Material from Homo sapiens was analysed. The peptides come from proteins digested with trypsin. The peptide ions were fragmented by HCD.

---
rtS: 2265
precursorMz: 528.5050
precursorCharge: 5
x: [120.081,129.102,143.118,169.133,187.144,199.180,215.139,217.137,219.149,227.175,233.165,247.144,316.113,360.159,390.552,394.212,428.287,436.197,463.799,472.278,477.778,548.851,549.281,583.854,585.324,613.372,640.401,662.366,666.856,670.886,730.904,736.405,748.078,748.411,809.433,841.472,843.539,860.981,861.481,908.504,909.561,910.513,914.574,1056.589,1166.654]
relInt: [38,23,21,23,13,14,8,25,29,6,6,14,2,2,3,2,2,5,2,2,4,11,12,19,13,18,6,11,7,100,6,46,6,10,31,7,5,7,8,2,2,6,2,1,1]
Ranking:
#1 AVLIMYKVFLKYPESLRPAFPR - highly likely, 90%
Mods: none
Chemical formula: C128H200N30O28S
Monoisotopic mass: 2637.4869 Da
Backbone bonds with an ion: 7 of 21
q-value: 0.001
Protein: AP-3 complex subunit delta-1 (AP3D1, O14617)
Protein's organism: Homo sapiens
Measured neutral mass: 2637.489 Da
Order not shown by the fragments: A1-I4, M5-K7, F9-L10, P13-E14, S15-R22
Peak labels:
472.278 → y8 2+
585.324 → y10 2+
390.552 → y10 3+
666.856 → y11 2+
730.904 → y12 2+
860.981 → y14 2+
910.513 → y15 2+
748.078 → y18 3+
143.118 → a2
120.081 → imm. F
748.411 → y18 3+ iso1
861.481 → y14 2+ iso1